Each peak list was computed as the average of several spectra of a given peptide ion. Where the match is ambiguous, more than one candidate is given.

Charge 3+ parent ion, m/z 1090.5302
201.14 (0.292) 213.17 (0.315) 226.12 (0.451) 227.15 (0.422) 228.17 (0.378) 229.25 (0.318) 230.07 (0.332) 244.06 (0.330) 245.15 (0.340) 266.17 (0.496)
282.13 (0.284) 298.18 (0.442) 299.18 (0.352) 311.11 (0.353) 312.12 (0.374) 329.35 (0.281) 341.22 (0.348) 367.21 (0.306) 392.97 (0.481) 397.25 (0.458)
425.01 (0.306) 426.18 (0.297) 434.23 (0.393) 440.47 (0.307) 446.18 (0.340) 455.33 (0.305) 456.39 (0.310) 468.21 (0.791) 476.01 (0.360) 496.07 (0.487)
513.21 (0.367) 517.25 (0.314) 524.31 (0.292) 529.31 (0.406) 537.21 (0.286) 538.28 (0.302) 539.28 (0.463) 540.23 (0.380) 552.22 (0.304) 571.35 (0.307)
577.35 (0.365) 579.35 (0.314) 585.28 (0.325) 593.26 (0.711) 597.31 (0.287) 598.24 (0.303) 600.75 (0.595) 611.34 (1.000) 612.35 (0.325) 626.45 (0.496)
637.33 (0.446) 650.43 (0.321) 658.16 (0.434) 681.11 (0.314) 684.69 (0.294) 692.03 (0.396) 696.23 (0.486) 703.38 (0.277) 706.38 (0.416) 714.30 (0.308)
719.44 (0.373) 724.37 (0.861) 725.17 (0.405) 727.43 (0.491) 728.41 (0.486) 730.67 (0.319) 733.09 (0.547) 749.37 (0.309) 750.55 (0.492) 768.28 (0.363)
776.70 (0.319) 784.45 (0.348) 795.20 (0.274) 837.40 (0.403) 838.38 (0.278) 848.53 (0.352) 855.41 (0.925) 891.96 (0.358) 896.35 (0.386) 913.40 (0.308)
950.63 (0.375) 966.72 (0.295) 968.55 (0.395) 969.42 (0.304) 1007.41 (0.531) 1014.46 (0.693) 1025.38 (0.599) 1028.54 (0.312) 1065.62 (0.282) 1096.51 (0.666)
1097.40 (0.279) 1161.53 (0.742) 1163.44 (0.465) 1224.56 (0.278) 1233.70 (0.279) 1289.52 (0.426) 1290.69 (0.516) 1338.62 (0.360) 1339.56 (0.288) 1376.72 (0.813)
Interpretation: EAEGSHIMLGAQNVDLN(+0.98)LSGAFTGETSAAML(+6.02)K
Assignment confidence: likely
Competing matches: EAEGSHIMLGAQN(+0.98)VDLNLSGAFTGETSAAML(+6.02)K [long shot]
Too few site-determining ions to place the modification firmly.
Source protein: Triosephosphate isomerase (tpiA, P0A858)
Protein positions: 53-84
Organism: Escherichia coli
Fragment ions for the leading candidate: b2+ (201.14), y2+ (266.17), y3+ (397.25), y4+ (468.21), b10++ (513.21), y5+ (539.28), y6+ (626.45), b14++ (719.44), b7+ (724.37), b7+ iso1 (725.17), y7+ (727.43), b8+ (855.41), y9+ (913.40), y19++ (966.72), y10+ (1014.46), b10+ (1025.38), b11+ (1096.51), b11+ iso1 (1097.40), y11+ (1161.53), b12+ (1224.56), y13+ (1289.52), b13+ (1338.62), b13+ iso1 (1339.56), y14+ (1376.72)

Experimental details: Sampled organism(s): Escherichia coli. Peptide fragmentation: HCD. Fragment masses are of low resolution, good to about 0.5 m/z.